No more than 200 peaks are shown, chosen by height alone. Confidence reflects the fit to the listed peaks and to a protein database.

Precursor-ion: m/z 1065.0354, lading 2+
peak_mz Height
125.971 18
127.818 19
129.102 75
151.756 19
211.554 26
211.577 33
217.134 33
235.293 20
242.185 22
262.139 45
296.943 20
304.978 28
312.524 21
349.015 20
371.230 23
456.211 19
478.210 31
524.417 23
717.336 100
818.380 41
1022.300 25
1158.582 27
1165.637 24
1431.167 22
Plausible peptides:
1. LKEENDLELVQTPAATDDK [probable]
Formula: C90H149N23O36
Calculated mass: 2128.0536 Da
Matched intensity: 50%
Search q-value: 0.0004
Fragment ions: 262.139 (y2) | 478.210 (y4) | 717.336 (y7) | 818.380 (y8) | 1158.582 (y11) | 242.185 (b2) | 371.230 (b3) | 129.102 (y1-H2O)

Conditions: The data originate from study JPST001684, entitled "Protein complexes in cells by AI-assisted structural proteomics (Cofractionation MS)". The sample was obtained from Bacillus subtilis subsp. subtilis str. 168. Experimental condition: strain: 168. Cleavage enzyme: trypsin. Spectra were acquired on Q Exactive.